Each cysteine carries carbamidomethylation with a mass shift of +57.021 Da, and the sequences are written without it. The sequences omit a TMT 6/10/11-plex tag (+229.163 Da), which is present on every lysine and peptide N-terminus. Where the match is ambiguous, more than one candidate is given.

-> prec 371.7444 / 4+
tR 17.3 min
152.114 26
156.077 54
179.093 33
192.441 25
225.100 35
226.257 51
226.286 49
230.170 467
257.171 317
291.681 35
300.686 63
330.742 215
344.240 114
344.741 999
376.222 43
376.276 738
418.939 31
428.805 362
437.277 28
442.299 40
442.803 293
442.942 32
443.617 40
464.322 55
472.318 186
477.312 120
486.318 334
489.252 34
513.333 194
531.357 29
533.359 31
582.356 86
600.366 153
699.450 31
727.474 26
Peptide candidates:
1) TKPVSHK: probable
PTMs: only the fixed ones; Formula: C59[13C]12H121N14[15N]3O16; Precursor mass error: -0.4 ppm; Backbone bonds with an ion: 4 of 6; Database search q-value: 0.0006; Species: Homo sapiens
Assigned peaks:
152.114 26 "?"
156.077 54 "?"
179.093 33 "?"
192.441 25 "?"
225.100 35 "int. SH"
226.257 51 "?"
226.286 49 "?"
230.170 467 "cleaved tag"
257.171 317 "y2^2+"
291.681 35 "y3-18^2+"
300.686 63 "y3^2+"
330.742 215 "?"
344.240 114 "?"
344.741 999 "b2^2+"
376.222 43 "?"
376.276 738 "y1"
418.939 31 "?"
428.805 362 "?"
437.277 28 "?"
442.299 40 "?"
442.803 293 "b4^2+"
442.942 32 "?"
443.617 40 "?"
464.322 55 "?"
472.318 186 "?"
477.312 120 "b5-18^2+"
486.318 334 "b5^2+"
489.252 34 "?"
513.333 194 "y2"
531.357 29 "?"
533.359 31 "?"
582.356 86 "y3-18"
600.366 153 "y3"
699.450 31 "?"
727.474 26 "?"

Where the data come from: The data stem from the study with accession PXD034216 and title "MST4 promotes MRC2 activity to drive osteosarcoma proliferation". Source species: Homo sapiens. Experimental condition: strain: SaOS-2; material: osteosarcoma cells; tmt mix: MST4 overexpression and empty vector control, three replicates each. enzyme=trypsin. Instrument and fragmentation method: Orbitrap Fusion, HCD.